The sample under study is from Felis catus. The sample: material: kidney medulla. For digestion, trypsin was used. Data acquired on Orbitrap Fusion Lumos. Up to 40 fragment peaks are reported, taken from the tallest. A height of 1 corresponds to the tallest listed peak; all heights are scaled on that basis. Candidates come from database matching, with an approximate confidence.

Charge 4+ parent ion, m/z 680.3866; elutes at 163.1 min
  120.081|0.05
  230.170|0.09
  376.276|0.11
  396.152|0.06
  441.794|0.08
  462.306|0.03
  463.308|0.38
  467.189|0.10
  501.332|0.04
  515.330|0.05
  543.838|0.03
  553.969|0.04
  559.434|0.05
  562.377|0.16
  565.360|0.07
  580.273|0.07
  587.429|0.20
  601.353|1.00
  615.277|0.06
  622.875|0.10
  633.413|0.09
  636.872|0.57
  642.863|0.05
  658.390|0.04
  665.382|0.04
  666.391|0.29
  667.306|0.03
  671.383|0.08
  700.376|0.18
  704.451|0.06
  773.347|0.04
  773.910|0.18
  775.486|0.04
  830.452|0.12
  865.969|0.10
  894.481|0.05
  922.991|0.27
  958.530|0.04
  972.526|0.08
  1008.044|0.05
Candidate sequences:
1) [+42.0106]-TDHALSFLK[+229.1629]DFLAGGVAAAVSK[+229.1629] (prob. 99%)
PTMs: acetylation on the N-terminus, a TMT 6/10/11-plex tag on K9 and a TMT 6/10/11-plex tag on K22 | Molecular formula: C119[13C]8H202N28[15N]2O35 | Calculated monoisotopic mass: 2717.5158 Da | Explained intensity: 46% | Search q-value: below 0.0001 | Source protein: ADP/ATP translocase (SLC25A4, A0ABI7X1I6) | Location: 2-23 | Measured neutral mass: 2717.517 Da
What each peak is:
120.081,imm(F)
230.170,whole tag
376.276,y1
396.152,b3
463.308,y2
467.189,b4
553.969,b12³⁺
562.377,y3
580.273,b5
633.413,y4
642.863,b9²⁺
667.306,b6
700.376,b10²⁺
704.451,y5
773.910,b11²⁺
775.486,y6
830.452,b12²⁺
865.969,b13²⁺
894.481,b14²⁺
922.991,b15²⁺
972.526,b16²⁺
1008.044,b17²⁺